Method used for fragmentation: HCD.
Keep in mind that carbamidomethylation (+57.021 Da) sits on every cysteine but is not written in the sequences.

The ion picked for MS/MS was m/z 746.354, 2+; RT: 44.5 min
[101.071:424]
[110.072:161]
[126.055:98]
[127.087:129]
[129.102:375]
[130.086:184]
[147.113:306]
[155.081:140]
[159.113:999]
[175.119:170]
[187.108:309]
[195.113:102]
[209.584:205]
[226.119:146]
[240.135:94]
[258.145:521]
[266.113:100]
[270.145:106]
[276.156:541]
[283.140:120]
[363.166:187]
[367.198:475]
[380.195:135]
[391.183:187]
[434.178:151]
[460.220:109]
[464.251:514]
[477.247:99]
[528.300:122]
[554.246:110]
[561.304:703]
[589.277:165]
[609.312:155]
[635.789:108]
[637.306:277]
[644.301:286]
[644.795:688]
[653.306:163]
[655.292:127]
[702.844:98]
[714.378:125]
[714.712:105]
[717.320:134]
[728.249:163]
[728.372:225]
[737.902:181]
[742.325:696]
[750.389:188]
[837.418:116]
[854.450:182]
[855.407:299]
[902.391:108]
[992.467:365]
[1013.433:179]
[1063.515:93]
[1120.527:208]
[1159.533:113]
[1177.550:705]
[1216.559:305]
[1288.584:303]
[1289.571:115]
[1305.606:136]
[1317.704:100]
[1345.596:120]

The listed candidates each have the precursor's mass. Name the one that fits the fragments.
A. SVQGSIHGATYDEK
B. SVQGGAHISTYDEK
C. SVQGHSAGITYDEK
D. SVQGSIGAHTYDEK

The answer is B.

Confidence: fairly high
Fragment assignments: 159.113: a2, 1177.550: y11, 742.325: y6, 644.795: y12-NH3(2+), 276.156: y2, 258.145: y2-H2O, 101.071: Q immonium, 129.102: y1-H2O, 992.467: y8, 187.108: b2, 147.113: y1, 1216.559: b12, 1288.584: y12-NH3, 855.407: y7, 644.301: y12-H2O(2+), 637.306: b7, 1120.527: y10, 750.389: b8, 391.183: y3, 130.086: y1-NH3, 589.277: y11(2+), 653.306: y12(2+), 110.072: H immonium, 609.312: a7, 1305.606: y12, 655.292: y5, 1345.596: b13, 837.418: b9, 1159.533: y11-H2O, 554.246: y4, 702.844: y13(2+), 1063.515: y9